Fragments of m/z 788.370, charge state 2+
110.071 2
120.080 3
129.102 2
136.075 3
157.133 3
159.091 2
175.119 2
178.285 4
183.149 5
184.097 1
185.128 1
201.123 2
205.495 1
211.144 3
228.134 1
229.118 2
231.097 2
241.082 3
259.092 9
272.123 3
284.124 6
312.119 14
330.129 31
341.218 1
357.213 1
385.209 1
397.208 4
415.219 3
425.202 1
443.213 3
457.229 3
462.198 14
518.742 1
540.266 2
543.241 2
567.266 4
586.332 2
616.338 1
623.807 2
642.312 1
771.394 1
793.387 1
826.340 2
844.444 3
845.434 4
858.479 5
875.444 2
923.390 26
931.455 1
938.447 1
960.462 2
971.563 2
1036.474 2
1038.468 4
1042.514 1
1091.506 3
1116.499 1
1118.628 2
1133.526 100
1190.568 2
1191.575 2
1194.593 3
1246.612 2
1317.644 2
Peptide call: EEAIPLPC[Carbamidomethyl]MC[Carbamidomethyl]VTR
Confidence: 0.99
Bond coverage: 7 of 12 | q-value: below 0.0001 | Protein match: F-box only protein 30 (FBXO30, Q8TB52) | Protein positions: 716-728 | Species: Homo sapiens | Precursor neutral mass: 1574.725 Da | Residues the ladder does not order: C8-T12
Peak labels:
157.133  internal-AI-CO
175.119  y1
183.149  internal-IP-CO
185.128  internal-AI
201.123  internal-VT
211.144  internal-IP
231.097  a2
241.082  b2-H2O
259.092  b2
312.119  b3-H2O
330.129  b3
415.219  a4
425.202  b4-H2O
443.213  b4
462.198  y7 2+
518.742  y8 2+
540.266  b5
567.266  y9 2+
623.807  y10 2+
826.340  y6
923.390  y7
1036.474  y8
1116.499  y9-NH3
1133.526  y9
1246.612  y10
1317.644  y11

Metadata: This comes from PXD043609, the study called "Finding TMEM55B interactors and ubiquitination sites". The analysed material came from Homo sapiens. Experimental condition: strain: U2OS; material: cells; genotype: overexpression of TMEM55B-GFP; extract: GFP immunoprecipitation, gel bands. Enzyme: trypsin. The fragmentation method was HCD, and the measurements were made on Orbitrap Fusion Lumos.